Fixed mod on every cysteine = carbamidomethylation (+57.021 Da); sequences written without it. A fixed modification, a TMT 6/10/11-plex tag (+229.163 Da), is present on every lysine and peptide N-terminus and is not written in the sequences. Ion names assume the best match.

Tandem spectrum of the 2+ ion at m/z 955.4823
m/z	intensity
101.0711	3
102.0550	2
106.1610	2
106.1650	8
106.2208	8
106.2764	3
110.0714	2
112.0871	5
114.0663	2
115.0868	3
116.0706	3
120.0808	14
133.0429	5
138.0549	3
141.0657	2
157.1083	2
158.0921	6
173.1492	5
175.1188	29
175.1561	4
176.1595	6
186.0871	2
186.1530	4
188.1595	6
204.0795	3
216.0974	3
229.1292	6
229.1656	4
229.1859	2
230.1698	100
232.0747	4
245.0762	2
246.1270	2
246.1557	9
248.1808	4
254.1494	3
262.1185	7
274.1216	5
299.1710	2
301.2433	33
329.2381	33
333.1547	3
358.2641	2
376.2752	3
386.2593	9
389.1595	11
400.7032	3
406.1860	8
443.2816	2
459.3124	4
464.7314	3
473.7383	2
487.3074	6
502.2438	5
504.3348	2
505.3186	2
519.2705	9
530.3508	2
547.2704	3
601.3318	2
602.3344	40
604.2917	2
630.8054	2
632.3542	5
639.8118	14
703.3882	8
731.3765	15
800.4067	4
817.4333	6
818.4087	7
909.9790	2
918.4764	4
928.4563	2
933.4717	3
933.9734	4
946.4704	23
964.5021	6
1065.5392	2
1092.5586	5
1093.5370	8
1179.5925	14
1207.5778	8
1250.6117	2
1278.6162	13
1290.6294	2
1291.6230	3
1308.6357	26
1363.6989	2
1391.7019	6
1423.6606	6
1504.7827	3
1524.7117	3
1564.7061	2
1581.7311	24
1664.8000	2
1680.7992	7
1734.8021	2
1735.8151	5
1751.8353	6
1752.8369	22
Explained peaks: 175.1188 (y1 +R) | 246.1557 (y2 +A) | 406.1860 (y3 +C) | 519.2705 (y4 +L) | 632.3542 (y5 +I) | 703.3882 (y6 +A) | 817.4333 (y7 +N) | 964.5021 (y8 +F) | 1092.5586 (y9 +Q) | 1179.5925 (y10 +S) | 1308.6357 (y11 +E) | 1423.6606 (y12 +D) | 1524.7117 (y13 +T) | 1581.7311 (y14 +G) | 329.2381 (b1 +V) | 386.2593 (b2 +G) | 487.3074 (b3 +T) | 602.3344 (b4 +D) | 731.3765 (b5 +E) | 818.4087 (b6 +S) | 946.4704 (b7 +Q) | 1093.5370 (b8 +F) | 1207.5778 (b9 +N) | 1278.6162 (b10 +A) | 1391.7019 (b11 +I) | 1504.7827 (b12 +L) | 1664.8000 (b13 +C) | 157.1083 (y1-H2O) | 158.0921 (y1-NH3) | 229.1292 (y2-NH3) | 389.1595 (y3-NH3) | 502.2438 (y4-NH3) | 400.7032 (y7-NH3++) | 1290.6294 (y11-H2O) | 1564.7061 (y14-NH3) | 928.4563 (b7-H2O) | 301.2433 (a1) | 358.2641 (a2) | 459.3124 (a3) | 918.4764 (a7) | 1065.5392 (a8) | 1250.6117 (a10) | 1363.6989 (a11) | 186.0871 (int(NA)) | 204.0795 (int(CA-CO)) | 216.0974 (int(SQ)) | 232.0747 (int(CA)) | 245.0762 (int(DE)) | 246.1270 (int(LC-CO)) | 262.1185 (int(FN)) | 274.1216 (int(LC)) | 299.1710 (int(NAI)) | 333.1547 (int(FNA)) | 101.0711 (Imm-Q) | 102.0550 (Imm-E) | 112.0871 (Imm-R-NH3) | 120.0808 (Imm-F) | 133.0429 (Imm-C(cam)) | 230.1698 (cleaved tag) | 1291.6230 (y11-H2O 13C)
Sequences that fit:
- VGTDESQFNAILCAR (0.99)
Modified residues: only the fixed ones; Intensity explained: 78%; Backbone bonds with an ion: 14 of 14; From protein: Annexin (ANXA11, A0A669B9A7); Species: Oreochromis niloticus; Residues the ladder does not order: none

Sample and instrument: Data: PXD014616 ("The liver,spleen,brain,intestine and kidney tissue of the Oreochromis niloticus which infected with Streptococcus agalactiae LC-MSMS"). Species sampled: Oreochromis niloticus niloticus. Sample details: fraction: 10. The protein sample was treated with trypsin for digestion. Which instrument and fragmentation? Q Exactive and HCD.